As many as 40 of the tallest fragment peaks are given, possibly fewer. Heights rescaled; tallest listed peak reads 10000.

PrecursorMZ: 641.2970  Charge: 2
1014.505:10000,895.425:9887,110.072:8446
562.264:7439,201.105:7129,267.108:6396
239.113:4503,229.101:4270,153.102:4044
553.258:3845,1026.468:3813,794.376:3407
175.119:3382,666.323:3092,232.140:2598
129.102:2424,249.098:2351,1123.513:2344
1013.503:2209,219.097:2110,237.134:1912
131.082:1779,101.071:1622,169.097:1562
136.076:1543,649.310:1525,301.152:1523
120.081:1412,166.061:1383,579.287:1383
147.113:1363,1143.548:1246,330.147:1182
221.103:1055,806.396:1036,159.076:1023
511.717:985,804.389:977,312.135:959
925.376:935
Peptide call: SAPMTQSFQER [99%]
PTMs: none
Formula: C53H84N16O19S
Theoretical neutral mass: 1280.5819 Da
Backbone bonds with an ion: 7 of 10
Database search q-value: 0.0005
Protein: Endonuclease domain-containing 1 protein (ENDOD1, O94919)
Location: 163-173
Species: Homo sapiens
Neutral mass: 1280.579 Da
Peak annotations:
ion	m/z
imm Q	101.071
imm F	120.081
a2	131.082
b2	159.076
y1	175.119
internal PMT-H2O	312.135
internal PMT	330.147
y9-H2O++	553.258
y9++	562.264
y4	579.287
y5	666.323
y6	794.376
y7	895.425
y8	1026.468
y9	1123.513

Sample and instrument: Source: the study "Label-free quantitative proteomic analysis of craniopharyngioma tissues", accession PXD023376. Sample from Homo sapiens. Sample conditions: material: tumor tissue; clinical group: papillary craniopharyngioma. Proteins were proteolysed with trypsin. Acquisition: HCD on Q Exactive Plus.